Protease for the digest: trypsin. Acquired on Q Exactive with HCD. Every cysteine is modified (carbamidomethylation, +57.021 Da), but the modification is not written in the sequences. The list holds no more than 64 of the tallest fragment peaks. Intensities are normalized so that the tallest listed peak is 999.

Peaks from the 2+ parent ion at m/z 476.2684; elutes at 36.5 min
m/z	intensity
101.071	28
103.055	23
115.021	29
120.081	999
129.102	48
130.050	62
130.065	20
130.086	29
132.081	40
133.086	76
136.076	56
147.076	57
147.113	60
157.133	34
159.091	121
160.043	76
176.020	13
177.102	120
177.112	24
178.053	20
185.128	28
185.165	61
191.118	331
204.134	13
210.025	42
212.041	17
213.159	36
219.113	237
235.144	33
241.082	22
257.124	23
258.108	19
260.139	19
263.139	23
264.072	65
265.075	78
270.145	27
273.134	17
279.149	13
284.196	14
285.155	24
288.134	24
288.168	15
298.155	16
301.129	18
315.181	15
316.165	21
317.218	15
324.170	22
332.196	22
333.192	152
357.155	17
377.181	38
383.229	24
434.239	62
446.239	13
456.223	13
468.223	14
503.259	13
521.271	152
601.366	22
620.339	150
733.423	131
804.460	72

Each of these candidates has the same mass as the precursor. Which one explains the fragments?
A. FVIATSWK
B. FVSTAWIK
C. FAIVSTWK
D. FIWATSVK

Option C: FAIVSTWK.

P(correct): 99%
Assigned peaks: 147.113 y1, 333.192 y2, 434.239 y3, 521.271 y4, 620.339 y5, 733.423 y6, 804.460 y7, 219.113 b2, 332.196 b3, 129.102 y1-H2O, 130.086 y1-NH3, 315.181 y2-H2O, 316.165 y2-NH3, 503.259 y4-H2O, 191.118 a2, 157.133 int AI-CO, 185.128 int AI, 185.165 int IV-CO, 213.159 int IV, 260.139 int TW-CO, 284.196 int AIV, 288.134 int TW, 120.081 imm(F), 159.091 imm(W)